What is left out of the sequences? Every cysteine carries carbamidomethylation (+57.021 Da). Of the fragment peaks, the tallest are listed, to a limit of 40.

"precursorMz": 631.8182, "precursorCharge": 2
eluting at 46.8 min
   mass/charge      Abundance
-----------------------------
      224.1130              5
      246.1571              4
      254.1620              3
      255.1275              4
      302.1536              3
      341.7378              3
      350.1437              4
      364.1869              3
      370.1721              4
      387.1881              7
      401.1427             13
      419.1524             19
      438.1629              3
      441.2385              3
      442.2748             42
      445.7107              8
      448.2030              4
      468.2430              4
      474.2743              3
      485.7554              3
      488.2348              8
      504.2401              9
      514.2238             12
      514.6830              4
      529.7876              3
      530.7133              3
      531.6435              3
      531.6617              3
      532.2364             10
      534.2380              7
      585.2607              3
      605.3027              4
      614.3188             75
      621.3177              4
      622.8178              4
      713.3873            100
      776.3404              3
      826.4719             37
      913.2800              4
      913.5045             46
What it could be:
#1 EGYSLVGDPVAR: 99%
Calculated monoisotopic mass: 1261.6303 Da
Backbone bonds with an ion: 6 of 11
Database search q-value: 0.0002
Organism: Bos taurus
Residues whose order the peaks leave open: E1-Y3, G7-D8, P9-V10, A11-R12
Annotated peaks: 246.1571 is y2 | 442.2748 is y4 | 614.3188 is y6 | 713.3873 is y7 | 826.4719 is y8 | 913.5045 is y9 | 529.7876 is y10-H2O++ | 419.1524 is b4-H2O | 532.2364 is b5-H2O | 622.8178 is precursor-H2O++ | 364.1869 is internal YSL

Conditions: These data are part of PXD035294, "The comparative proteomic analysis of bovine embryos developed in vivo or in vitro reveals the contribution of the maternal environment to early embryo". The sample derives from Bos taurus. The study compares the proteome of bovine embryos developed in vivo (recovered from superovulated, inseminated donors) with embryos produced in vitro, to assess the maternal contribution to early development. Pools of 4 grade-1 embryos at five stages (4-6 cell, 8-12 cell, morula, compact morula, blastocyst) were analysed by label-free quantitative nanoLC-MS/MS, with 3-4 pools per origin and stage. The peptides result from digestion with trypsin. MS/MS acquired on timsTOF.